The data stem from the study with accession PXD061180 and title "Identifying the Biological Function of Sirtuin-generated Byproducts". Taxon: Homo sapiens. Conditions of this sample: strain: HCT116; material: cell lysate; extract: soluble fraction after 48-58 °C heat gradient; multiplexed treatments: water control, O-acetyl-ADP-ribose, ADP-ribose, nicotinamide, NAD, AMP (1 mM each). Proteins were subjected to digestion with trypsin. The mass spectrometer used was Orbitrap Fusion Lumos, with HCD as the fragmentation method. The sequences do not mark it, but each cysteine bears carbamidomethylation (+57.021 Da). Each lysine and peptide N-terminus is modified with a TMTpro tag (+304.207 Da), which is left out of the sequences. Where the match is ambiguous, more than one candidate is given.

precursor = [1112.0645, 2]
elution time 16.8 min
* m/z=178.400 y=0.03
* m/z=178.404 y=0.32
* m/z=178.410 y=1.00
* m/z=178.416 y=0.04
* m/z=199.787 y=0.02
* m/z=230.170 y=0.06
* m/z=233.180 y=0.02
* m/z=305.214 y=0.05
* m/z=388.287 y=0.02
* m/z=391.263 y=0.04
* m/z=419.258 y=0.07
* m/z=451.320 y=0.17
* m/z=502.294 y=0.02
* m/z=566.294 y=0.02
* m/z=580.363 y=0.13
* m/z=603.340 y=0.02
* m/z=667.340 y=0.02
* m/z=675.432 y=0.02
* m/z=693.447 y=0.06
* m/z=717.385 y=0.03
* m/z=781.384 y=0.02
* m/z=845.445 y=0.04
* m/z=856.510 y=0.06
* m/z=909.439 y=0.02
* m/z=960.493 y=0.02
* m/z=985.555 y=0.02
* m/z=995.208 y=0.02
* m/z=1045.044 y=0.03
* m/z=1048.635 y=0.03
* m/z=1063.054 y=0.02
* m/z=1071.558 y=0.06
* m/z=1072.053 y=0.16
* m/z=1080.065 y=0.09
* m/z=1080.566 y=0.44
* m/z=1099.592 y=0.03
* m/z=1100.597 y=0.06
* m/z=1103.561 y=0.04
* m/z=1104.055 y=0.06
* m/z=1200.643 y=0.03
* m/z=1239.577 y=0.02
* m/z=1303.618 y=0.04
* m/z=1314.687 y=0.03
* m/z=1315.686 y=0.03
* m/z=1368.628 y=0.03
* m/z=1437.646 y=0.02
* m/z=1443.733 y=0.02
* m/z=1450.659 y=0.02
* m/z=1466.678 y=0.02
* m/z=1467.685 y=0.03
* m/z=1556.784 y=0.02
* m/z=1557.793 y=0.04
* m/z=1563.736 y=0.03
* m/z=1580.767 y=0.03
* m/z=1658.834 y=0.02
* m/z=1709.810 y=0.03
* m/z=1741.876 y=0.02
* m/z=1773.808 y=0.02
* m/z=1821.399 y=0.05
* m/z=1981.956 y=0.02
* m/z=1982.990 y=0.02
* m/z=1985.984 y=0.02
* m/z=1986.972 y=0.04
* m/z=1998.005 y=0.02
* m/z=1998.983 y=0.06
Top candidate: NM(ox)TNQNTNEYLEK
Certainty: 99%
Close rivals: none
Molecular formula: C81[13C]14H153N21[15N]4O33S | Error: +0.5 ppm | Explained intensity: 30% | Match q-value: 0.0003 | Protein match: Histone deacetylase 1 (HDAC1, Q13547) | Residues: 349-361 | Organism: Homo sapiens | Measured neutral mass: 2222.114 Da | Cleavage: one end was not made by the enzyme | Order taken from the database: none
Fragment matches: y1 451.320 | y2 580.363 | y3 693.447 | y4 856.510 | y5 985.555 | y6 1099.592 | y7 1200.643 | y8 1314.687 | y10 1556.784 | b1 419.258 | b2 566.294 | b3 667.340 | b4 781.384 | b5 909.439 | y3-H2O 675.432 | b2-CH4SO 502.294 | b3-CH4SO 603.340 | b4-CH4SO 717.385 | b5-CH4SO 845.445 | b9-CH4SO 1303.618 | b10-CH4SO 1466.678 | a1 391.263 | p-CH4SO^2+ 1080.065 | p-NH3^2+ 1103.561 | tag ion 305.214 | p-NH3^2+ 13C 1104.055 | y8 13C 1315.686 | b10-CH4SO 13C 1467.685